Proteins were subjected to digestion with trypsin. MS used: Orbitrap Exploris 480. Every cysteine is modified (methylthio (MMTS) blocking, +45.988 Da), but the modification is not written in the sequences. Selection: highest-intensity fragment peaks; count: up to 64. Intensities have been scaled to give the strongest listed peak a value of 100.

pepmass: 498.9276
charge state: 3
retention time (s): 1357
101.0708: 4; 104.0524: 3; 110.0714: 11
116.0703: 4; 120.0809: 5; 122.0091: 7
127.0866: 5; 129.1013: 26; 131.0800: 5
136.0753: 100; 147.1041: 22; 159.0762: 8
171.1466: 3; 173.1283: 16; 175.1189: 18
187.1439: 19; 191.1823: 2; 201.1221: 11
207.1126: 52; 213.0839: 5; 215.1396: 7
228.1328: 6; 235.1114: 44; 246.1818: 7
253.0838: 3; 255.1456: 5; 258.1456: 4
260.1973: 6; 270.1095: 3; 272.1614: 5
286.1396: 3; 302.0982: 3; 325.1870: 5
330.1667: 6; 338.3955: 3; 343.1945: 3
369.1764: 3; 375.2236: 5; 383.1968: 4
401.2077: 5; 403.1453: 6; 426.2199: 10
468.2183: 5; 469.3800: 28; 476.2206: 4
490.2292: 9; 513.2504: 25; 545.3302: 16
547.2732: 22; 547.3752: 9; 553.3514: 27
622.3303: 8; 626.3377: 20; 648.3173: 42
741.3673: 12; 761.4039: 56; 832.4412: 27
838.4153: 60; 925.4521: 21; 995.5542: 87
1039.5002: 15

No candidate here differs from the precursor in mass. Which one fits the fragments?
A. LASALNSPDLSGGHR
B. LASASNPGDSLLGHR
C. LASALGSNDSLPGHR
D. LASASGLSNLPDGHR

A = LASALNSPDLSGGHR. The b and y ion matches total 10 for A, 3 for B, 4 for C and 3 for D.

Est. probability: 99%
Annotation: {"imm H": 110.0714, "y1+": 175.1189, "int. LSG": 258.1456, "b3+": 272.1614, "b4-H2O+": 325.1870, "b4+": 343.1945, "y4+": 426.2199, "y5+": 513.2504, "y6+": 626.3377, "y7+": 741.3673, "y8+": 838.4153, "y9+": 925.4521, "y10+": 1039.5002}